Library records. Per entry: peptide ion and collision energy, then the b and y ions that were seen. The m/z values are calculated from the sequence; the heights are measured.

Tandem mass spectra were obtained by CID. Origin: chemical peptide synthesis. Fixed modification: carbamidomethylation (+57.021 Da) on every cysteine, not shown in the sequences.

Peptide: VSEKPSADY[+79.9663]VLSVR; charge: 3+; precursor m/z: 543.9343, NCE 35
175.119 | 20 "y1"
187.108 | 70 "b2"
274.187 | 50 "y2"
287.190 | 10 "y5++"
316.150 | 10 "b3"
350.187 | 10 "b7++"
361.219 | 450 "y3"
407.701 | 40 "b8++"
408.704 | 40 "y6++"
444.245 | 20 "b4"
466.218 | 120 "y7++"
474.303 | 510 "y4"
501.736 | 30 "y8++"
529.216 | 280 "b9++"
573.372 | 110 "y5"
578.750 | 310 "b10++"
593.779 | 110 "y10++"
628.330 | 30 "b6"
635.292 | 110 "b11++"
657.826 | 140 "y11++"
678.808 | 60 "b12++"
699.367 | 70 "b7"
722.348 | 290 "y12++"
765.864 | 1000 "y13++"
814.394 | 30 "b8"
816.402 | 50 "y6"
931.428 | 20 "y7"
1057.424 | 120 "b9"
1156.492 | 80 "b10"
1186.550 | 20 "y10"

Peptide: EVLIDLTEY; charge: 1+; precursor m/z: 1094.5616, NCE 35
342.202 | 73 "b3"
455.286 | 52 "b4"
525.255 | 42 "y4"
570.313 | 219 "b5"
640.282 | 135 "y5"
683.397 | 365 "b6"
753.367 | 94 "y6"
784.445 | 333 "b7"
866.451 | 104 "y7"
913.488 | 1000 "b8"

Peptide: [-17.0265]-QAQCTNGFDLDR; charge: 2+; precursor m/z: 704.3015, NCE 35
290.146 | 130 "y2"
311.135 | 230 "b3"
403.230 | 150 "y3"
418.698 | 20 "y7++"
469.222 | 10 "y8++"
471.166 | 120 "b4"
518.257 | 630 "y4"
549.238 | 160 "y9++"
572.213 | 180 "b5"
613.267 | 160 "y10++"
648.786 | 40 "y11++"
665.325 | 180 "y5"
686.256 | 1000 "b6"
722.347 | 410 "y6"
743.278 | 120 "b7"
836.390 | 250 "y7"
890.346 | 700 "b8"
937.437 | 230 "y8"
1005.373 | 90 "b9"
1097.468 | 140 "y9"
1118.457 | 170 "b10"
1233.484 | 70 "b11"